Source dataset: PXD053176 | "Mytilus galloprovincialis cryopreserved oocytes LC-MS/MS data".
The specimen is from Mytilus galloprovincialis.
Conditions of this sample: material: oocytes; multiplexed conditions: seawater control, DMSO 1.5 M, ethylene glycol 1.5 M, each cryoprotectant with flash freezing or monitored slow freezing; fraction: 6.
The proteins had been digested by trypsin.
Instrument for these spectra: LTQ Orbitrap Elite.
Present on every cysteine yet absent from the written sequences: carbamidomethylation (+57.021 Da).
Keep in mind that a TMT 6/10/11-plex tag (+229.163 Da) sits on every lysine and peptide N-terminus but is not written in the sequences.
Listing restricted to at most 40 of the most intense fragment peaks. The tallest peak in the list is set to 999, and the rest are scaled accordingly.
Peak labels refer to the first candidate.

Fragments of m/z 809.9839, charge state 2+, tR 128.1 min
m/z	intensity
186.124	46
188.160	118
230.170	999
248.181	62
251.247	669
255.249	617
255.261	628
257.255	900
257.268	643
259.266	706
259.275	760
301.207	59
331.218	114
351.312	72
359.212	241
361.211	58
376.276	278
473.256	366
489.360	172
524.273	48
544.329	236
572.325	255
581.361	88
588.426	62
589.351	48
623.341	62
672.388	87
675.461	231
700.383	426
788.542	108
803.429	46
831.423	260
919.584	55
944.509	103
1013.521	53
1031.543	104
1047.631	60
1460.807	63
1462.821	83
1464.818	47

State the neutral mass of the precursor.
(m/z − 1.00728) × 2 = 1617.953 Da.

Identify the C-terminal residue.
Lysine, symbol K.

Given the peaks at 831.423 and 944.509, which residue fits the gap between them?
The interval measures 113.086 and matches leucine or isoleucine (L/I), residue mass 113.084.

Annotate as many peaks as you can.
230.170: tag ion; 331.218: a1+; 359.212: b1+; 376.276: y1+; 473.256: b2+; 489.360: y2+; 544.329: a3+; 572.325: b3+; 588.426: y3+; 672.388: a4+; 675.461: y4+; 700.383: b4+; 788.542: y5+; 803.429: a5+; 831.423: b5+; 919.584: y6+; 944.509: b6+; 1013.521: b7-H2O+; 1031.543: b7+

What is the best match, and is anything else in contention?
1. ENVQMISVLK	firm

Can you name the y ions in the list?
y1, y2, y3, y4, y5 and y6.

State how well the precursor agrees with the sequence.
Computed m/z 809.9838, giving +0.2 ppm error.